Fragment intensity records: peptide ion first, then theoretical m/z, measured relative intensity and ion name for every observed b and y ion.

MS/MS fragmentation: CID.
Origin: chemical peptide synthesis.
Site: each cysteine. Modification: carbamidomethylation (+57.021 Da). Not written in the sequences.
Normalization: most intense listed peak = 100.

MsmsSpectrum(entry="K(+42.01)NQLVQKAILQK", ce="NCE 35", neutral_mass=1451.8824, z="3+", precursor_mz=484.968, moz=np.array([143.0815, 147.1128, 251.1734, 263.6528, 275.1714, 285.1557, 313.1870, 350.7394, 388.2554, 413.2143, 414.7687, 441.2638, 464.3029, 476.7823, 501.3395, 520.8450, 526.2984, 533.3244, 572.3766, 584.8743, 589.8664, 625.3668, 641.8957, 653.8957, 700.4716, 753.4254, 828.5302, 881.5203, 927.5986, 952.5574, 1040.6826, 1065.6415, 1178.7256]), h=np.array([1, 6, 2, 1, 6, 32, 6, 21, 27, 17, 17, 4, 35, 25, 25, 34, 33, 14, 58, 87, 9, 30, 100, 17, 25, 18, 10, 1, 2, 3, 1, 3, 3]), ann=["b2++", "y1", "y4++", "b4++", "y2", "b2", "b5++", "y6++", "y3", "b3", "y7++", "b7++", "y8++", "b8++", "y4", "y9++", "b4", "b9++", "y5", "y10++", "b10++", "b5", "y11++", "b11++", "y6", "b6", "y7", "b7", "y8", "b8", "y9", "b9", "b10"])

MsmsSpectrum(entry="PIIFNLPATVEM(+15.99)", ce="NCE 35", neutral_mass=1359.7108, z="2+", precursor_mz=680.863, moz=np.array([211.1441, 324.2282, 471.2966, 495.2119, 566.2490, 585.3395, 663.3018, 698.4236, 776.3859, 795.4763, 866.5134, 890.4288, 967.5612, 1037.4972, 1150.5813]), h=np.array([1, 4, 5, 9, 11, 10, 100, 79, 9, 4, 12, 6, 9, 21, 3]), ann=["b2", "b3", "b4", "y4", "y5", "b5", "y6", "b6", "y7", "b7", "b8", "y8", "b9", "y9", "y10"])

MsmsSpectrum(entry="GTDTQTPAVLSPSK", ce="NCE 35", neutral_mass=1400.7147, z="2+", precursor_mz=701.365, moz=np.array([234.1448, 274.1034, 331.1976, 375.1510, 418.2296, 450.2635, 503.2096, 531.3137, 564.8166, 604.2573, 622.3301, 630.3821, 772.3472, 798.4720, 871.4156, 899.5197, 984.4996, 1027.5782, 1071.5317, 1128.6259, 1243.6528, 1255.6165]), h=np.array([3, 2, 33, 16, 70, 1, 17, 38, 6, 35, 6, 9, 5, 100, 18, 86, 50, 21, 29, 5, 2, 1]), ann=["y2", "b3", "y3", "b4", "y4", "y9++", "b5", "y5", "y11++", "b6", "y12++", "y6", "b8", "y8", "b9", "y9", "b10", "y10", "b11", "y11", "y12", "b13"])

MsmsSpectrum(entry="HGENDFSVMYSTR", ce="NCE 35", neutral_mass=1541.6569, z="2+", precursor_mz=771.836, moz=np.array([276.1666, 324.1302, 363.1987, 438.1732, 509.2084, 526.2620, 553.2001, 657.3025, 684.7799, 700.2686, 703.3063, 756.3709, 787.3005, 843.4029, 886.3690, 990.4713, 1017.4095, 1105.4983, 1180.4728, 1219.5413, 1267.5048, 1348.5837, 1368.5525, 1405.6052]), h=np.array([3, 7, 12, 6, 3, 28, 50, 48, 2, 19, 3, 25, 7, 54, 17, 100, 18, 21, 15, 47, 3, 57, 3, 80]), ann=["y2", "b3", "y3", "b4", "b9++", "y4", "b5", "y5", "b12++", "b6", "y12++", "y6", "b7", "y7", "b8", "y8", "b9", "y9", "b10", "y10", "b11", "y11", "b12", "y12"])

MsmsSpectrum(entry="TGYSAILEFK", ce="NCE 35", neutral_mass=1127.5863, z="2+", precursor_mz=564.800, moz=np.array([294.1812, 322.1397, 409.1718, 423.2238, 480.2089, 485.7658, 514.2766, 536.3079, 593.2930, 649.3920, 706.3770, 720.4291, 807.4611, 835.4196, 970.5244, 982.4880, 1027.5459]), h=np.array([30, 19, 16, 19, 24, 57, 4, 55, 16, 92, 10, 63, 100, 23, 32, 9, 6]), ann=["y2", "b3", "b4", "y3", "b5", "y8++", "y9++", "y4", "b6", "y5", "b7", "y6", "y7", "b8", "y8", "b9", "y9"])

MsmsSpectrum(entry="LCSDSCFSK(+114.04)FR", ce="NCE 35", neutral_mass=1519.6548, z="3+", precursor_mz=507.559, moz=np.array([175.1190, 274.1220, 282.6663, 322.1874, 326.1823, 361.1540, 399.7165, 476.1810, 479.7318, 523.2478, 563.2130, 564.3253, 580.7613, 600.2446, 624.2773, 651.3573, 673.7788, 704.2927, 723.2437, 798.4257, 870.3121]), h=np.array([3, 14, 1, 17, 7, 2, 10, 17, 8, 13, 2, 14, 8, 2, 100, 29, 1, 38, 9, 10, 3]), ann=["y1", "b2", "y3++", "y2", "y4++", "b3", "y5++", "b4", "y6++", "y7++", "b5", "y3", "y8++", "b9++", "y9++", "y4", "b10++", "y10++", "b6", "y5", "b7"])

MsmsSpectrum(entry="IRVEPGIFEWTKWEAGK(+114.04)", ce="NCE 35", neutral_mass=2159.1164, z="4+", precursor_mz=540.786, moz=np.array([185.1341, 195.1108, 259.6321, 261.1557, 270.1924, 298.1818, 311.8311, 318.1772, 326.6925, 352.6718, 369.2609, 373.8576, 383.2345, 389.2143, 416.7192, 456.7687, 465.8946, 467.2431, 486.2697, 498.3035, 503.5893, 518.2569, 521.2900, 548.2962, 554.9473, 560.2827, 591.3104, 595.3562, 597.9615, 614.3297, 614.9894, 624.8040, 630.9843, 633.9966, 652.3777, 664.8535, 683.0181, 698.3382, 704.3362, 728.9010, 754.8802, 765.4617, 783.3910, 821.9407, 832.4312, 886.4620, 912.5302, 933.4789, 1041.5728]), h=np.array([1, 3, 1, 11, 1, 2, 1, 26, 5, 4, 13, 5, 68, 25, 17, 39, 92, 25, 4, 16, 16, 8, 66, 8, 13, 50, 40, 2, 1, 12, 68, 52, 2, 8, 16, 11, 11, 100, 7, 14, 6, 40, 2, 25, 3, 19, 3, 2, 3]), ann=["b3++", "y3++", "y4++", "y1", "b2", "b5++", "y7+++", "y2", "b6++", "y5++", "b3", "y8+++", "b7++", "y3", "y6++", "b8++", "y10+++", "y7++", "b12+++", "b4", "y11+++", "y4", "b9++", "b13+++", "y13+++", "y8++", "b14+++", "b5", "y14+++", "b10++", "b15+++", "y9++", "y15+++", "b16+++", "b6", "b11++", "y16+++", "y10++", "y5", "b12++", "y11++", "b7", "y12++", "b13++", "y6", "b14++", "b8", "y7", "b9"])

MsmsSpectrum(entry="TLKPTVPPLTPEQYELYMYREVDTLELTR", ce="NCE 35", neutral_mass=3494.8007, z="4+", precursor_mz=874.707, moz=np.array([369.2314, 417.7578, 474.2999, 518.2933, 524.8237, 616.3357, 640.4028, 697.8674, 732.4250, 737.4556, 741.3648, 763.3876, 783.4323, 807.7556, 816.7299, 834.5084, 844.9193, 847.4520, 847.9536, 850.7698, 901.4613, 920.4581, 922.1349, 946.5204, 947.5924, 952.8090, 955.8175, 965.9826, 1047.5143, 1048.6401, 1051.5476, 1075.5630, 1094.5636, 1111.5436, 1176.0648, 1211.1298, 1224.5912, 1275.1151, 1331.6571, 1380.1835, 1382.6987]), h=np.array([3, 2, 3, 2, 8, 3, 31, 3, 4, 1, 2, 5, 1, 3, 85, 4, 8, 5, 3, 32, 4, 2, 2, 20, 30, 100, 3, 6, 11, 31, 6, 1, 4, 5, 6, 1, 67, 11, 3, 5, 2]), ann=["b7++", "b8++", "b9++", "y4", "b10++", "y10++", "b6", "y11++", "y6", "b7", "y17+++", "y12++", "b14++", "b20+++", "y19+++", "b8", "y13++", "y7", "b15++", "b21+++", "y14++", "y22+++", "b23+++", "y8", "b9", "y23+++", "b24+++", "y15++", "y16++", "b10", "b18++", "y9", "y27+++", "y17++", "y18++", "b20++", "y19++", "y20++", "y21++", "y22++", "b23++"])

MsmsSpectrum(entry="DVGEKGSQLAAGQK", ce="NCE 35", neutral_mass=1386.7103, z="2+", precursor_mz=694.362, moz=np.array([215.1026, 272.1241, 275.1714, 332.1928, 358.2085, 401.1667, 403.2299, 430.2352, 457.7325, 474.2671, 493.2511, 494.2827, 528.7697, 529.2617, 557.2804, 558.8040, 586.2831, 587.3511, 621.3097, 636.8489, 673.3151, 715.4097, 801.3737, 802.4418, 859.4632, 914.4578, 985.4949, 987.5582, 1056.5320, 1113.5535, 1173.6222, 1241.6121]), h=np.array([2, 4, 1, 10, 2, 8, 9, 1, 3, 11, 3, 18, 3, 2, 4, 3, 7, 45, 5, 100, 25, 6, 6, 10, 65, 6, 8, 20, 6, 2, 4, 4]), ann=["b2", "b3", "y2", "y3", "y7++", "b4", "y4", "y9++", "b9++", "y5", "b10++", "y10++", "b11++", "b5", "b12++", "y11++", "b6", "y6", "b13++", "y13++", "b7", "y7", "b8", "y8", "y9", "b9", "b10", "y10", "b11", "b12", "y12", "b13"])

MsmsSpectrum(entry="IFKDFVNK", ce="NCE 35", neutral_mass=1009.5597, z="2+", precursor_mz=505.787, moz=np.array([147.1128, 261.1557, 360.2242, 375.7129, 389.2547, 432.7343, 449.2451, 622.3195, 651.3501, 750.4185, 864.4614, 897.4828]), h=np.array([2, 25, 4, 33, 4, 1, 63, 45, 3, 100, 6, 14]), ann=["y1", "y2", "y3", "b6++", "b3", "b7++", "y7++", "y5", "b5", "b6", "b7", "y7"])